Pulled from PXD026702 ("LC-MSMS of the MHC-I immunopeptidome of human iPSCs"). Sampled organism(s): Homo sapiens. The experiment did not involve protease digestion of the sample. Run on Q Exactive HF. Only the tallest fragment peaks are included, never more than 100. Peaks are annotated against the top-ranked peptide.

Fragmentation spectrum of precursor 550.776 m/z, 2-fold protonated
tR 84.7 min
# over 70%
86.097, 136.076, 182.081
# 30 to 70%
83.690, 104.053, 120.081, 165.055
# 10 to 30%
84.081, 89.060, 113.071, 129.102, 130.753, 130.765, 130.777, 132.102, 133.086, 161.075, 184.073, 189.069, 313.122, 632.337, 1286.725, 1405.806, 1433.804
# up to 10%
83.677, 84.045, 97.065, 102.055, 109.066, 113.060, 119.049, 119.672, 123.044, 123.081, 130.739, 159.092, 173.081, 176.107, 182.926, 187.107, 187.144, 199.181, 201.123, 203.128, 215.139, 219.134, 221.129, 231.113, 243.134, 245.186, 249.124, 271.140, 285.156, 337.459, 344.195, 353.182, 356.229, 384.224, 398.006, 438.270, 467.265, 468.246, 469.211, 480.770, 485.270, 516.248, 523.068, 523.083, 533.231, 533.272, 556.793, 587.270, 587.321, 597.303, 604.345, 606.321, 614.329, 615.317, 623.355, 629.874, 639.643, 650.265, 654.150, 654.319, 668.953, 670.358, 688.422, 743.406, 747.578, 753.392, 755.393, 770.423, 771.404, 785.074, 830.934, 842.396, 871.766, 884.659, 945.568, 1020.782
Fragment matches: 182.081 -> y1+, 313.122 -> y2+, 469.211 -> y4+, 249.124 -> b2+, 533.272 -> b5+, 632.337 -> b6+, 231.113 -> b2-H2O+, 344.195 -> b3-H2O+, 516.248 -> b5-NH3+, 614.329 -> b6-H2O+, 615.317 -> b6-NH3+, 770.423 -> b8-H2O+, 771.404 -> b8-NH3+, 221.129 -> a2+, 604.345 -> a6+, 161.075 -> int GM-CO, 187.144 -> int TL-CO, 189.069 -> int GM, 215.139 -> int TL, 271.140 -> int GNV, 285.156 -> int LGN, 384.224 -> int LGNV, 86.097 -> L/I immonium, 104.053 -> M immonium, 120.081 -> F immonium, 136.076 -> Y immonium
First choice: FTLGNVVGMY - confident
Elemental formula: C51H77N11O14S | Theoretical neutral mass: 1099.5372 Da | Intensity explained: 47% | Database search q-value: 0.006 | Protein match: Short transmembrane mitochondrial protein 1 (STMP1, E0CX11) | Neutral mass: 1099.537 Da | Residues whose order the peaks leave open: F1-T2, L3-N5, V7-G8